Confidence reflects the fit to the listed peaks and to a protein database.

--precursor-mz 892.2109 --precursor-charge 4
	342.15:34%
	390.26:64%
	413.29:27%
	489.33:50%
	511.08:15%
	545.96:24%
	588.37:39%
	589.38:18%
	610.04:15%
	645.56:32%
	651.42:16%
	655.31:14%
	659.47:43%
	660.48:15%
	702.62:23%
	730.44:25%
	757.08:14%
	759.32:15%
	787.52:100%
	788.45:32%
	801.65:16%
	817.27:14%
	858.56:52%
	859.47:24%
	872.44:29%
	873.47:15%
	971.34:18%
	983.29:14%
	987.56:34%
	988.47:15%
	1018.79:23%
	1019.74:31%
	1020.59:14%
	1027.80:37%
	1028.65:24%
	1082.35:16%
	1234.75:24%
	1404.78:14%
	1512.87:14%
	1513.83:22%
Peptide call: SM[+15.9949]AKDPIIFAQANPTPEILPEDALEAGAAVVGTGR 0.99
PTMs: oxidation on M2 | Chemical formula: C156H253N41O52S | Calculated monoisotopic mass: 3564.8134 Da | Backbone bonds with an ion: 17 of 34 | From protein: Malic protein NAD-binding (Ccel_0138, B8I4H2) | Protein positions: 274-308 | Measured neutral mass: 3564.814 Da | Residues whose order the peaks leave open: S1-I7, F9-A10, P14-T15, P16-I18, P20-L24, G32-R35
Annotation: 390.26 y4; 489.33 y5; 588.37 y6; 659.47 y7; 730.44 y8; 787.52 y9; 858.56 y10; 987.56 y11; 1512.87 y16; 757.08 y16^2; 983.29 y20^2; 1082.35 y22^2; 759.32 b7; 872.44 b8; 545.96 b10^2; 610.04 b11^2; 645.56 b12^2; 702.62 b13^2; 801.65 b15^2; 971.34 b18^2; 1027.80 b19^2; 1018.79 b19-18^2; 589.38 y6 13C; 660.48 y7 13C; 788.45 y9 13C; 859.47 y10 13C; 873.47 b8 13C; 988.47 y11 13C

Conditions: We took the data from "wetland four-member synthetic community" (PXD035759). Proteins were proteolysed with trypsin. MS instrument: LTQ Orbitrap Elite | fragmentation: HCD. Fragment masses are of low resolution, good to about 0.5 m/z.